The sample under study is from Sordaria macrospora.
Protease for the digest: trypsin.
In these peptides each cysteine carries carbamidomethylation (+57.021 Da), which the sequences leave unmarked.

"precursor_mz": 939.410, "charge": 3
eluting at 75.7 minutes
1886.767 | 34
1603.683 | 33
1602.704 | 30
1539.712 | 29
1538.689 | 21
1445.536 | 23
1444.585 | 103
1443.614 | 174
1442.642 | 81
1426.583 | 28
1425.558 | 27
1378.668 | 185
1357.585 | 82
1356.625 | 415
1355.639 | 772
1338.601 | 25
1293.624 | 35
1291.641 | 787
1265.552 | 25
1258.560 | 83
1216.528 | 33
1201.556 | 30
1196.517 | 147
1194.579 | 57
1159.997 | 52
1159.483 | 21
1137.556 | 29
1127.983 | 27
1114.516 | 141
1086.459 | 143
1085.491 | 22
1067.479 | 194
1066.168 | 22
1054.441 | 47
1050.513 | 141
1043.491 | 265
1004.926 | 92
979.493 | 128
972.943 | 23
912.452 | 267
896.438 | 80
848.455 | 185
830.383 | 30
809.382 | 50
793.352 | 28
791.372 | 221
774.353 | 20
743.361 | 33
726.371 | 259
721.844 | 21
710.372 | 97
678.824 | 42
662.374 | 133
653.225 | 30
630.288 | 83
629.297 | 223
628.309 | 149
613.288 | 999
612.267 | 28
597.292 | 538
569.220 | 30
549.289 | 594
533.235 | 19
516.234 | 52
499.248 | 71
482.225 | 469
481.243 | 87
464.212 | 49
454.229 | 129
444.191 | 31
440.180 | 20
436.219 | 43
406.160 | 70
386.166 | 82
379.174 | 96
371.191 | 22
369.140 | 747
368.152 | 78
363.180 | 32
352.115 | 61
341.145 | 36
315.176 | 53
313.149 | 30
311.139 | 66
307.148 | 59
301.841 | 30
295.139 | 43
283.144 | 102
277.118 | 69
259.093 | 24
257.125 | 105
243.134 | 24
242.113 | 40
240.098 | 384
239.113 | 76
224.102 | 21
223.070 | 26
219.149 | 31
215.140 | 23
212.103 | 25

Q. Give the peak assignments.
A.
ion	m/z
y3 +GM(+15.99)R	379.17
y4 +H	516.23
y5 +P	613.29
y5++	307.15
y6 +L	726.37
y7 +W	912.45
y8 +M	1043.49
y9 +A	1114.52
y10 +S	1201.56
y11 +G	1258.56
y12 +P	1355.64
y13 +S	1442.64
y13++	721.84
y14 +C	1602.70
y19++	1159.48
b2 +QQ	257.13
b3 +E	386.17
b4 +L	499.25
b6 +FY	809.38
b8 +FE	1085.49
y3-CH4SO	315.18
y5-CH4SO	549.29
y6-CH4SO	662.37
y7-CH4SO	848.46
y8-CH4SO	979.49
y10-CH4SO	1137.56
y11-CH4SO	1194.58
y12-CH4SO	1291.64
y12-NH3	1338.60
y13-CH4SO	1378.67
y14-CH4SO	1538.69
b2-H2O	239.11
b2-NH3	240.10
b3-H2O	368.15
b3-NH3	369.14
b4-H2O	481.24
b4-NH3	482.23
b5-H2O	628.31
b5-NH3	629.30
b6-H2O	791.37
b8-H2O	1067.48
b9-H2O	1196.52
b11-NH3	1444.59
b16-H2O	1886.77
int EL-CO	215.14
int SPG-H2O	224.10
int SPG	242.11
int EL	243.13
int EE	259.09
int FE	277.12
int FY-CO	283.14
int FY	311.14
int PGSA	313.15
int QEL	371.19
int FEE	406.16
int YFE	440.18
int PGSAM	444.19
int YFEE	569.22

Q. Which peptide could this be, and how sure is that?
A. QQELFYFEECSPGSAMWLPHGM(+15.99)R (99%)

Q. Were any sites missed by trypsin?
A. No missed sites.

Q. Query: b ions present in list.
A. b2, b3, b4, b6 and b8.

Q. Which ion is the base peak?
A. That peak, m/z 613.288, is y5: the last 5 residues (PHGMR), charge 1+.

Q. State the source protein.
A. threonine--tRNA ligase (SMACR_03505, A0A8S8ZFC1), residues 328 to 350.